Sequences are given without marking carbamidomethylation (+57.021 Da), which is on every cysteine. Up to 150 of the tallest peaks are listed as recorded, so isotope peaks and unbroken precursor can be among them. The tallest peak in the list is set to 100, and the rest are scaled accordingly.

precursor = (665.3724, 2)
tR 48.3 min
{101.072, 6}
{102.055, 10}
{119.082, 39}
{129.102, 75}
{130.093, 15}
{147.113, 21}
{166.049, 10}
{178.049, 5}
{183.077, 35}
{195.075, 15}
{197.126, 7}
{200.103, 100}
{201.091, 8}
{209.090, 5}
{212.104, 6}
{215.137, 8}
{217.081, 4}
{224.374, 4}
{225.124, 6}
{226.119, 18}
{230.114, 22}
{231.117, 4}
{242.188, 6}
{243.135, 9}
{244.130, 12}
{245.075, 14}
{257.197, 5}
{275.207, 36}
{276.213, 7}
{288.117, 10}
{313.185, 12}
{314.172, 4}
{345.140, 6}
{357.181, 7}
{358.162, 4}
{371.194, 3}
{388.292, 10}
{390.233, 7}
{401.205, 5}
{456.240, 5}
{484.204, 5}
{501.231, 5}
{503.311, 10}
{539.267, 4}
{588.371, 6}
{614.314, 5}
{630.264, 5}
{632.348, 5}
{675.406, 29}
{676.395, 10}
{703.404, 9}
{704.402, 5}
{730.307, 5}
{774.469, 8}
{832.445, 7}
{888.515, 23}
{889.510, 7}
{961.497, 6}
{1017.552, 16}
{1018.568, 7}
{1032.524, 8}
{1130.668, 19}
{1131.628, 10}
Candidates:
1. AQLENVSAELKK: 99%
Mods: none
Formula: C57H100N16O20
Precursor mass error: +0.2 ppm
Intensity explained: 53%
Bond coverage: 9 of 11
Stretches of unproven order: A1-Q2, A8-E9
Fragment ions:
101.07  Imm-Q
102.06  Imm-E
129.10  y1-H2O
147.11  y1
183.08  b2-NH3
200.10  b2
257.20  y2-H2O
275.21  y2
276.21  y2 13C
288.12  internal SAE
313.19  b3
314.17  internal AEL
371.19  internal QLE
388.29  y3
401.21  internal SAEL
588.37  y5
675.41  y6
774.47  y7
888.52  y8
1017.55  y9
Likely also present: TQDELDKEAEEAELDKK (3+), giving b2 230.11, b3 345.14, y3 390.23, y7 832.45, y9 1032.52

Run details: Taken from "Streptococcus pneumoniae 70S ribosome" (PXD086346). organism=Streptococcus pneumoniae TIGR4. Sample conditions: strain: TIGR4; material: purified 70S ribosome; extract: in-gel trypsin digest, three gel slices. The enzyme used for digestion was trypsin. Spectra from Q Exactive HF.